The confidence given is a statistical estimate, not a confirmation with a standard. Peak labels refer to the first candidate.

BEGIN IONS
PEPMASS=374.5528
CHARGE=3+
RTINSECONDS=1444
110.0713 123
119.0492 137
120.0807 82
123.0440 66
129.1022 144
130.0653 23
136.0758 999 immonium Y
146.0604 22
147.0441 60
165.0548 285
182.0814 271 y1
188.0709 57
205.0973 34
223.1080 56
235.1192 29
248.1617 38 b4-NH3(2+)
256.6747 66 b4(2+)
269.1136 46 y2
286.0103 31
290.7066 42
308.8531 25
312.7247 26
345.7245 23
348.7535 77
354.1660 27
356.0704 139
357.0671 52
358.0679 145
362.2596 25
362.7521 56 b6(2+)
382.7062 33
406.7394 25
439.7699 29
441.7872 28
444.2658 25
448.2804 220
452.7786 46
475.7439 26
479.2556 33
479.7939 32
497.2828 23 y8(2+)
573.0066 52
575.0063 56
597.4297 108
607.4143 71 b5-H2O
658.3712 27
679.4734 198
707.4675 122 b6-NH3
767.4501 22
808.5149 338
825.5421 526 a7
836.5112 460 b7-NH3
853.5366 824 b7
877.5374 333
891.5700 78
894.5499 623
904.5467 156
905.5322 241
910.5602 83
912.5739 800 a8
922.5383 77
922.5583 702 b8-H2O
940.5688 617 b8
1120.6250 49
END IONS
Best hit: KARRIVESY (confidence 0.99)
Modified residues: none; Chemical formula: C49H84N16O14; Calculated mass: 1120.6353 Da; Error: +1.1 ppm; Explained intensity: 55%; Bond coverage: 5 of 8; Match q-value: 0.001; Species: Homo sapiens; Residues whose order the peaks leave open: A2-R4, I5-V6

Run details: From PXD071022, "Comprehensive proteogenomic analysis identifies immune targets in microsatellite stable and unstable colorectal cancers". The specimen is from Homo sapiens. The sample: material: primary tumor tissue (colon); clinical group: colorectal adenocarcinoma; extract: HLA class I peptides (W6/32 immunoprecipitation). Measurement was carried out with no protease digestion. The measurements were made on Orbitrap Ascend.